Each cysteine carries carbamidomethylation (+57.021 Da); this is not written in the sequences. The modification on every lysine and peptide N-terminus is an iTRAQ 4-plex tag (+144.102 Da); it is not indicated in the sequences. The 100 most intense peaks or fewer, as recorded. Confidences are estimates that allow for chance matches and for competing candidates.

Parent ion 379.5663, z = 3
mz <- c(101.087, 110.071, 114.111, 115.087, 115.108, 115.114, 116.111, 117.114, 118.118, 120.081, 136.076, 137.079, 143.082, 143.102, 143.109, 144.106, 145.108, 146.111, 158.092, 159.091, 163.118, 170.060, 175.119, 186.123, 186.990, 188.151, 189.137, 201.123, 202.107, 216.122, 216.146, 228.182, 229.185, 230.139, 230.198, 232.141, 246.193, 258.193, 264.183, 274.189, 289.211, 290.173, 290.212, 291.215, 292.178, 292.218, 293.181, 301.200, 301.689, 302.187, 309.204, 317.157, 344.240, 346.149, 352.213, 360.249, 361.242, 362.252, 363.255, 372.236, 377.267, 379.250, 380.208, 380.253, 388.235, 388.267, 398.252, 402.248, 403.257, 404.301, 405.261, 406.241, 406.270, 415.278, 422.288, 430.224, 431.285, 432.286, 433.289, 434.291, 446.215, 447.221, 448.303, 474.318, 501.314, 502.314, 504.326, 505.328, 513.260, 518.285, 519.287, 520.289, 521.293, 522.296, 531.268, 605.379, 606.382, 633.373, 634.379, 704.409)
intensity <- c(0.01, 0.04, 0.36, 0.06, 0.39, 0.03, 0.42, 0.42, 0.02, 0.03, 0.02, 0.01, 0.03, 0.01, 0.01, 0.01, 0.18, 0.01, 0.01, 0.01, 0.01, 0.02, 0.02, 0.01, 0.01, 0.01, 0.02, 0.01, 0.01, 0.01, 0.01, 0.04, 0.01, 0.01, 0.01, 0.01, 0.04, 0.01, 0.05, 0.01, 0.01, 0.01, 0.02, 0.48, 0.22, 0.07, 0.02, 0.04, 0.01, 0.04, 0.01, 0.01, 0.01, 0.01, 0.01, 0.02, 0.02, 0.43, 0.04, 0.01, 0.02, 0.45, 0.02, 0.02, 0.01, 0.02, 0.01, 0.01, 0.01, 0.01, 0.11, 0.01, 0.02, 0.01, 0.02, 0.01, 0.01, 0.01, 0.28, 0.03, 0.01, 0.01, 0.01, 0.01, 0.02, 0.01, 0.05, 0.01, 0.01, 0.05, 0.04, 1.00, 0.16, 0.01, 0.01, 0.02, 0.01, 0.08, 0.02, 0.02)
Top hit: FIDIAAAK
Confidence: fairly high, 90%
Theoretical neutral mass: 1135.6845 Da | Bonds covered: 7 of 7 | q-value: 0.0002 | Protein match: DnaJ homolog subfamily C member 3 (Dnajc3, Q91YW3) | Order taken from the database: none
Labelled peaks: 520.29 is b3, 291.22 is y1, 362.25 is y2, 117.11 is reporter, 116.11 is reporter, 115.11 is reporter, 114.11 is reporter, 433.29 is y3, 292.18 is b1, 145.11 is tag ion, 521.29 is b3 isotope, 405.26 is b2, 633.37 is b4, 292.22 is y1 isotope, 115.09 is int(AA-CO), 504.33 is y4, 264.18 is a1, 363.26 is y2 isotope, 143.08 is int(AA), 434.29 is y3 isotope, 115.11 is reporter, 120.08 is F immonium, 605.38 is a4, 293.18 is b1 isotope, 377.27 is a2, 118.12 is reporter isotope, 704.41 is b5, 634.38 is b4 isotope, 522.30 is b3 2nd isotope, 344.24 is y2-H2O, 274.19 is y1-NH3, 146.11 is tag ion isotope, 415.28 is y3-H2O, 505.33 is y4 isotope, 606.38 is a4 isotope

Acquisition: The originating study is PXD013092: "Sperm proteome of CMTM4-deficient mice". The sample analysed here came from Mus musculus. Experimental condition: material: sperm; itraq mix: Cmtm4 knockout and wild type. Protease for the digest: trypsin. The instrument used was Q Exactive.